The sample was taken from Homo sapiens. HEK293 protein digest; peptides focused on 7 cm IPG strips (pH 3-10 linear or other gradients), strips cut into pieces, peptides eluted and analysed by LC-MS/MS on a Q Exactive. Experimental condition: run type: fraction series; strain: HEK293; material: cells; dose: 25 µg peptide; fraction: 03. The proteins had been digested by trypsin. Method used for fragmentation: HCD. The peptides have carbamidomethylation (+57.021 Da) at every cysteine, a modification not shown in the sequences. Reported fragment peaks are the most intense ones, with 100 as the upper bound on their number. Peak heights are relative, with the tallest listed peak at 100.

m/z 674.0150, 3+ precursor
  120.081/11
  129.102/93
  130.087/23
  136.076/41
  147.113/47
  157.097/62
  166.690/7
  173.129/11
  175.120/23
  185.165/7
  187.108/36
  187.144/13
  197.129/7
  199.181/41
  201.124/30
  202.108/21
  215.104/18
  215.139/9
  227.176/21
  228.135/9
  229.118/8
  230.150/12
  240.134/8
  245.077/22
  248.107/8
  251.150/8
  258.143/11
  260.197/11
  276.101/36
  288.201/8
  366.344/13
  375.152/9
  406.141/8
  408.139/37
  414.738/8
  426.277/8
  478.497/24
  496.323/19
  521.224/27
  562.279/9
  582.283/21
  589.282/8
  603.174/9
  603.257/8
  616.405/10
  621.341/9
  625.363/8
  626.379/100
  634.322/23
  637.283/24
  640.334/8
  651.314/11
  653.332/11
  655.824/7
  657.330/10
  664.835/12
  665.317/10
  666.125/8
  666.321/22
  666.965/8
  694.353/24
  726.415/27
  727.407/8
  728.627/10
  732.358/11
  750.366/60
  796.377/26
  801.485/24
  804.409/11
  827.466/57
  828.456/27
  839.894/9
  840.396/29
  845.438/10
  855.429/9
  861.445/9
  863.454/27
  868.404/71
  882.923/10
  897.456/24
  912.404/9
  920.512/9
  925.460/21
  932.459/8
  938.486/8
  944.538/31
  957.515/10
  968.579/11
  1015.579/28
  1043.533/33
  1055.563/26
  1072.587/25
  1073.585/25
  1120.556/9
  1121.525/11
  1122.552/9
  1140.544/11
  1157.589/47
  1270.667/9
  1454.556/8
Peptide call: TKDEYLINSQ[Deamidated]TTEHIVK (confidence 98%)
Modified residues: deamidation on Q10 | Molecular formula: C88H142N22O32 | Calculated mass: 2019.0161 Da | Precursor mass error: +3.5 ppm | Matched intensity: 32% | From protein: Isoleucine--tRNA ligase, mitochondrial (IARS2, Q9NSE4) | Protein positions: 539-555 | Taxon: Homo sapiens | Stretches of unproven order: D3-Y5, S9-Q10, H14-V16
Annotated peaks:
- y1+, 147.113
- y4+, 496.323
- y5+, 625.363
- y6+, 726.415
- y7+, 827.466
- y9+, 1043.533
- y10+, 1157.589
- y11+, 1270.667
- y16+++, 640.334
- b2+, 230.150
- b5+, 637.283
- b6+, 750.366
- b7+, 863.454
- y1-H2O+, 129.102
- y1-NH3+, 130.087
- y8-H2O+, 938.486
- y10-NH3+, 1140.544
- b6-H2O+, 732.358
- b7-H2O+, 845.438
- DEY internal, 408.139
- DEYL internal, 521.224
- imm Y, 136.076